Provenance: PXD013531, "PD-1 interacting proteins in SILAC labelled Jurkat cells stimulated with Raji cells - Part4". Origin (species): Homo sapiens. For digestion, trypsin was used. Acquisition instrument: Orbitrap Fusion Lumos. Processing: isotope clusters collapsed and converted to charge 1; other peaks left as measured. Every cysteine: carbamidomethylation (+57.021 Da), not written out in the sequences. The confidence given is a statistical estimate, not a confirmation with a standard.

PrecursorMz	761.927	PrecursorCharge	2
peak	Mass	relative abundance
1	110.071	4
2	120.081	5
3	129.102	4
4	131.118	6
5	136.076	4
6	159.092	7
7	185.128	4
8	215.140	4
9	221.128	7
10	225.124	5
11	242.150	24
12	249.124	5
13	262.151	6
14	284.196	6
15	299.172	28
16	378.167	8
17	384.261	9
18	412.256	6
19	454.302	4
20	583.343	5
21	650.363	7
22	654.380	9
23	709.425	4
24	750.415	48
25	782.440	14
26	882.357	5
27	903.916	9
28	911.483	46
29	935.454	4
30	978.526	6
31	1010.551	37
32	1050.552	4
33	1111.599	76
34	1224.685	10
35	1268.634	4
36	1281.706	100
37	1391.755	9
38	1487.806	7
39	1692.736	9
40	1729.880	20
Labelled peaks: 185.13 [y1 +R(+10)]; 284.20 [y2 +V]; 454.30 [y4 +AV]; 583.34 [y5 +E]; 654.38 [y6 +A]; 782.44 [y7 +Q]; 911.48 [y8 +E]; 1010.55 [y9 +V]; 1111.60 [y10 +T]; 1224.69 [y11 +L]; 1281.71 [y12 +G]; 242.15 [b2 +IQ]; 299.17 [b3 +G]; 412.26 [b4 +L]; 1391.76 [y13-H2O]; 225.12 [b2-NH3]; 384.26 [a4]; 215.14 [internal LT]
Peptide call: IQGLTVEQAEAVVR(+10) [near certain, 99%]
Mods: a heavy SILAC label on R14
Explained intensity: 69%
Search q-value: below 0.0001
Source protein: Cytoplasmic dynein 1 heavy chain 1 (DYNC1H1, Q14204)
Protein's organism: Homo sapiens
Residues the ladder does not order: I1-Q2, A11-V12